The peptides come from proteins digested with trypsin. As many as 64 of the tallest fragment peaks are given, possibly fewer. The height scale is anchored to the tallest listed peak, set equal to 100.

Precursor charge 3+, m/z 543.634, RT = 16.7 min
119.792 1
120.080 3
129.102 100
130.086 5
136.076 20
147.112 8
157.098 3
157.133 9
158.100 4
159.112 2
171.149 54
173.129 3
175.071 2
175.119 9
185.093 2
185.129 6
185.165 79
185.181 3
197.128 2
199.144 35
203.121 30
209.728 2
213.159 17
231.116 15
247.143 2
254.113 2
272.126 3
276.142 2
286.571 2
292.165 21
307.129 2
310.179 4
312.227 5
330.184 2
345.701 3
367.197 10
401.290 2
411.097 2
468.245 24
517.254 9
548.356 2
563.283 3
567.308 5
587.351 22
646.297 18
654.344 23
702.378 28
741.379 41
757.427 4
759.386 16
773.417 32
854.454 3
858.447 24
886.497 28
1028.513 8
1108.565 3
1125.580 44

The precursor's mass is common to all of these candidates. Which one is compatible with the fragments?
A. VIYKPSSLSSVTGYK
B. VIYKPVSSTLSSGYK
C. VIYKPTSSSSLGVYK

Select A (VIYKPSSLSSVTGYK). A count of matched b and y ions gives 12 for A, 8 for B and 6 for C.

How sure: 0.99
Assigned peaks: 129.10 = y1-H2O, 130.09 = y1-NH3, 136.08 = imm(Y), 147.11 = y1, 185.17 = a2, 213.16 = b2, 254.11 = internal PSS-H2O, 272.13 = internal PSS, 292.17 = y2-H2O, 310.18 = y2, 367.20 = y3, 468.25 = y4, 563.28 = y11 2+, 567.31 = y5, 654.34 = y6, 741.38 = y7, 757.43 = b7-H2O, 854.45 = y8, 1028.51 = y10, 1108.57 = y11-NH3, 1125.58 = y11